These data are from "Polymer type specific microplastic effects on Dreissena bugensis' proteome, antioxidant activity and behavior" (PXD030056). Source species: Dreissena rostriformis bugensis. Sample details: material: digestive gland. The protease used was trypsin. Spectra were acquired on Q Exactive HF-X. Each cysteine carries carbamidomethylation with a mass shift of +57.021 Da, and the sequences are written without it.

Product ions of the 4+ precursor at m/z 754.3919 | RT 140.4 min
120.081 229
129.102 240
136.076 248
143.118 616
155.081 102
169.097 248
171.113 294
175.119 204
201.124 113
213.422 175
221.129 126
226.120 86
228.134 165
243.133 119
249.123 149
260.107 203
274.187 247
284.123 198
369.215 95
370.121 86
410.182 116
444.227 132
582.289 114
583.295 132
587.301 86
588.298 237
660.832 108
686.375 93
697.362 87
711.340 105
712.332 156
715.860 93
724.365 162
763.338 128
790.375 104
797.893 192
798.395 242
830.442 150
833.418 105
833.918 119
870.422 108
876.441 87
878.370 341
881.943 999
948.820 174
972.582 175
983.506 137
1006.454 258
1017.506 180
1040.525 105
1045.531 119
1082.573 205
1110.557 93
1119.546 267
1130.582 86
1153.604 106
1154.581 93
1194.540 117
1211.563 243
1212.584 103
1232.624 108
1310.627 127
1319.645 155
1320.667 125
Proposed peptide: AVGPEITEKDLVPAFQSLLKDCEAEVR, probability 99%
Mods: only the fixed ones; Elemental formula: C132H216N34O44S; Error: -1.5 ppm; Backbone bonds with an ion: 16 of 26; Measured neutral mass: 3013.538 Da; Stretches of unproven order: A1-V2, P4-K9, Q16-S17, C22-E25
Marked peaks: y1 +R (175.119), y2 +V (274.187), y6 (763.338), y7 +D (878.370), y8 +K (1006.454), y9 +L (1119.546), y10 +L (1232.624), y12 2+ +QS (724.365), y13 2+ +F (797.893), y14 2+ +A (833.418), y15 2+ +P (881.943), y15 3+ (588.298), y18 2+ +DLV (1045.531), y18 3+ (697.362), y25 3+ (948.820), b2 +AV (171.113), b3 +G (228.134), b10 (1040.525), b11 +L (1153.604), a2 (143.118), internal GP (155.081), internal PA (169.097), internal SL (201.124), internal EI (243.133), internal GPE (284.123), internal PAFQ (444.227), Imm-F (120.081), y13 2+ M+1 (798.395), y14 2+ M+1 (833.918)